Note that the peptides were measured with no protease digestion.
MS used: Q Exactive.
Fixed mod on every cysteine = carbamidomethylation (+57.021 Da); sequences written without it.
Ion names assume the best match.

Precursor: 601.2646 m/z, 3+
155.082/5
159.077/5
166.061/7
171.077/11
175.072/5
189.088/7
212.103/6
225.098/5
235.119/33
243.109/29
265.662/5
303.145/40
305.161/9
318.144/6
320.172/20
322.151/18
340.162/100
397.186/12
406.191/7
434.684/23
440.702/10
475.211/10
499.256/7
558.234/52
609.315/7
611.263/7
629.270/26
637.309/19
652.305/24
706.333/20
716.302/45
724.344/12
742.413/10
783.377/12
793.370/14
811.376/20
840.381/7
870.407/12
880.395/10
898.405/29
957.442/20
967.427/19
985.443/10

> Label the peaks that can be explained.
m/z 243.109: y2
m/z 340.162: y3
m/z 558.234: y5
m/z 629.270: y6
m/z 716.302: y7
m/z 320.172: b2
m/z 637.309: b5
m/z 724.344: b6
m/z 811.376: b7
m/z 406.191: b7²⁺
m/z 898.405: b8
m/z 985.443: b9
m/z 225.098: y2-H2O
m/z 322.151: y3-H2O
m/z 611.263: y6-H2O
m/z 652.305: y7-CH4SO
m/z 840.381: y9-CH4SO
m/z 303.145: b2-NH3
m/z 706.333: b6-H2O
m/z 793.370: b7-H2O
m/z 397.186: b7-H2O²⁺
m/z 880.395: b8-H2O
m/z 440.702: b8-H2O²⁺
m/z 967.427: b9-H2O
m/z 609.315: a5
m/z 783.377: a7
m/z 870.407: a8
m/z 957.442: a9
m/z 155.082: internal PG
m/z 159.077: internal SA
m/z 171.077: internal ST-H2O
m/z 175.072: internal SS
m/z 189.088: internal ST
m/z 235.119: internal PH
m/z 318.144: internal PGY

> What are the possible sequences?
YRPGYSSSSTSAAM[Oxidation]PHS (confidence 0.99)